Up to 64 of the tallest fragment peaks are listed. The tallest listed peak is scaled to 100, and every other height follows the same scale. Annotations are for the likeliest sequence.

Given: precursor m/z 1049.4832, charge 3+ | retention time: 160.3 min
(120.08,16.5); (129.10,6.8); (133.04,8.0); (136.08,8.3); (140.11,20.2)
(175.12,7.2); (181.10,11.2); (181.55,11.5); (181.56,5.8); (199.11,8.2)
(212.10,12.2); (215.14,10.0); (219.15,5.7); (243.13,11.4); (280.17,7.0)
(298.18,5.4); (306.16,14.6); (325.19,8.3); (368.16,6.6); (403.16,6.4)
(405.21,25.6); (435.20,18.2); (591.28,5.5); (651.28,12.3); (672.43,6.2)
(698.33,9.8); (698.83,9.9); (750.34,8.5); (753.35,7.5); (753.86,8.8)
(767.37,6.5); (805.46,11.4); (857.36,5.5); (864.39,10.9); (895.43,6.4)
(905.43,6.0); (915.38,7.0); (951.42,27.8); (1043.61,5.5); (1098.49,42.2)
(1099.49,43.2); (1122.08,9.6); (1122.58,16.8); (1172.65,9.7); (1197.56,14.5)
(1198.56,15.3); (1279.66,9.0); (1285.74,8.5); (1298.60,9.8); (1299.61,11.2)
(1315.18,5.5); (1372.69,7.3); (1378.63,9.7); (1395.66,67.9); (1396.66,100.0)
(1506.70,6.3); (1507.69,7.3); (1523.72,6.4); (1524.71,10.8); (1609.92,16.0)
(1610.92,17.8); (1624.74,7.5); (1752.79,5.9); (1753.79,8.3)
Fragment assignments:
mz,ion
175.12,y1
306.16,y2
435.20,y3
651.28,y5
750.34,y6
864.39,y7
951.42,y8
1098.49,y9
1197.56,y10
1298.60,y11
1395.66,y12
698.33,y12++
1523.72,y13
243.13,b2
403.16,b3
857.36,b8
1378.63,y12-NH3
1506.70,y13-NH3
753.35,y13-H2O++
215.14,a2
212.10,internal GGP
280.17,internal PTV-H2O
298.18,internal PTV
325.19,internal VQP
368.16,internal GYF
120.08,immonium F
133.04,immonium C(cam)
136.08,immonium Y
698.83,y12++ 13C
753.86,y13-H2O++ 13C
1099.49,y9 13C
1198.56,y10 13C
1299.61,y11 13C
1396.66,y12 13C
1507.69,y13-NH3 13C
1524.71,y13 13C
Peptide: LEC(cam)GGGPWGN(deam)KGYFVQPTVFSNVTDEMR 90%
Theoretical neutral mass: 3145.4274 Da
Matched intensity: 68%
Protein match: Aldehyde dehydrogenase 1A1 (ALDH1A1, P00352)
Protein's organism: Homo sapiens
Residues the ladder does not order: L1-E2, G4-W8, G9-V15, T24-D25

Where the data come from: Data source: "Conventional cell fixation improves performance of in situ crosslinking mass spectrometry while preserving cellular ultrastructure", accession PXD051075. Species listed for the study: Escherichia coli and Homo sapiens. Recorded for this sample: strain: A549; material: cells; treatment: no fixation; dose: 1 mM labeling reagent; time: 30 min labeling; medium: Ham's F-12K with 10% FBS. For digestion, trypsin was used. MS/MS on Orbitrap Eclipse, fragmentation by HCD.